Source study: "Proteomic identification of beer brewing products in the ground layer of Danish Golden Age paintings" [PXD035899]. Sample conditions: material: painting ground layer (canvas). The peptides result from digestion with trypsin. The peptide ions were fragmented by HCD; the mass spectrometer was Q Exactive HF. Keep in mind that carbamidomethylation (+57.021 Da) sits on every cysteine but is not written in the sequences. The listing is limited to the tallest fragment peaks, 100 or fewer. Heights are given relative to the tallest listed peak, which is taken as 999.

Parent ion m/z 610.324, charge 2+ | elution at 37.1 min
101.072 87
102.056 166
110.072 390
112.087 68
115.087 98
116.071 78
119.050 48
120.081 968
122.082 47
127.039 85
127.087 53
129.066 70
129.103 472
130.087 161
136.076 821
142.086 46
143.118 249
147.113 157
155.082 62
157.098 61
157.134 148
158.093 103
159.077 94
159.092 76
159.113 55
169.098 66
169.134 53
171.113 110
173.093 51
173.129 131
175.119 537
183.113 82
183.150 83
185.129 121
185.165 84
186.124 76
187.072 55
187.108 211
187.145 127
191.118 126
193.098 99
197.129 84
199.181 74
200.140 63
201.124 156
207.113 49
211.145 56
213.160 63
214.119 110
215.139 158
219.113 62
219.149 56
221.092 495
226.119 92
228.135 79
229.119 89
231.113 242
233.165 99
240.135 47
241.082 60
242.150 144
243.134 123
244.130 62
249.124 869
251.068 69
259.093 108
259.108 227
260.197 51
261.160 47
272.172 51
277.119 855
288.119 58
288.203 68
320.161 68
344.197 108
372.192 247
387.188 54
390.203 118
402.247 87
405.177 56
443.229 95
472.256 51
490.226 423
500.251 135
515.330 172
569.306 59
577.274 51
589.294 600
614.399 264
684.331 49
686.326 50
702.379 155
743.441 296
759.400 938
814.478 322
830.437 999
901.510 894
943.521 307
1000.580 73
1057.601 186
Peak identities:
490.226: y4
589.294: y5
702.379: y6
759.400: y7
830.437: y8
277.119: b2
390.203: b3
259.093: y2-H2O
259.108: b2-H2O
372.192: b3-H2O
443.229: b4-H2O
500.251: b5-H2O
102.056: a1
249.124: a2
242.150: int IAG
112.087: imm R-NH3
120.081: imm F
Best hit: EFIAGIVGREE
Probability correct: 99%
Could also be: none found
Modified residues: none | Share of listed intensity explained: 39% | Bond coverage: 6 of 10 | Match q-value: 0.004